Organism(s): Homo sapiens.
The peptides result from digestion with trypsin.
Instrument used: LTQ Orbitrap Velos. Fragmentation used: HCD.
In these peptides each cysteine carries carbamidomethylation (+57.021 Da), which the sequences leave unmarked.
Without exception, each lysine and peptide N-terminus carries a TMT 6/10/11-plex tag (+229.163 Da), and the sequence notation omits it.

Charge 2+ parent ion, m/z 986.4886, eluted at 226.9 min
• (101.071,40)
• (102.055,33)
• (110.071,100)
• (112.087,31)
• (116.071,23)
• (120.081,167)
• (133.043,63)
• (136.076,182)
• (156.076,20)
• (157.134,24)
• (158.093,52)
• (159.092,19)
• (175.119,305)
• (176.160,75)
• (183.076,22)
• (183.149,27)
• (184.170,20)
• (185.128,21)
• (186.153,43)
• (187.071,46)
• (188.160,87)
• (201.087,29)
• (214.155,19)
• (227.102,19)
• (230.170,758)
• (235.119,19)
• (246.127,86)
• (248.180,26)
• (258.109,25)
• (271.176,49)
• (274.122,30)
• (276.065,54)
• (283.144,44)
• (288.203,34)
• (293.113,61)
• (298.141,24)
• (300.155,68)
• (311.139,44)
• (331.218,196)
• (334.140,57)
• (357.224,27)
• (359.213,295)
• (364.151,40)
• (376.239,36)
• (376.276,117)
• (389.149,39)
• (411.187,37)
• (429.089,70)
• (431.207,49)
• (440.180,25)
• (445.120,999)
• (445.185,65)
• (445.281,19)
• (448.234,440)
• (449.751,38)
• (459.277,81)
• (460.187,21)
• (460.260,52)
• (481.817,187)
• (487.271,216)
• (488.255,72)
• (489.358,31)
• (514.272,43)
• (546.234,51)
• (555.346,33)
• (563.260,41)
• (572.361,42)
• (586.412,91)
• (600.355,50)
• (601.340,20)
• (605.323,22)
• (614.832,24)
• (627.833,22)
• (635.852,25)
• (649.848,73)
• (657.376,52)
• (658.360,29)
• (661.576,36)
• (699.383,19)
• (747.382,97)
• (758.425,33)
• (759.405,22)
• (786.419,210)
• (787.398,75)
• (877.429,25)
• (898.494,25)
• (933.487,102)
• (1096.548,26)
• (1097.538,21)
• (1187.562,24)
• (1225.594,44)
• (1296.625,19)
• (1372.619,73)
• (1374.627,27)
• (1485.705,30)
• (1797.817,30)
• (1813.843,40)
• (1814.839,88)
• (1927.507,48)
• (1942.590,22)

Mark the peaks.
y1 +R 175.119
y2 +L 288.203
y3 +C 448.234
y4 +D 563.260
y6 +AL 747.382
y11 1372.619
y12 +L 1485.705
b1 +E 359.213
b2 +Q 487.271
b3 +L 600.355
b4 +G 657.376
b5 +E 786.419
b6 +F 933.487
b7 +Y 1096.548
b8 +E 1225.594
b9 +A 1296.625
y1-17 158.093
y2-17 271.176
y3-17 431.207
y4-17 546.234
a1 331.218
a2 459.277
a3 572.361
a5 758.425
LGE internal 300.155
GEF internal 334.140
YEA internal 364.151
LDC internal 389.149
EFY internal 440.180
ALDC internal 460.187
imm. Q 101.071
imm. E 102.055
imm. R-17 112.087
imm. F 120.081
imm. C(cam) 133.043
imm. Y 136.076
whole tag 230.170

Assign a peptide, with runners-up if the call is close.
EQLGEFYEALDCLR [near certain]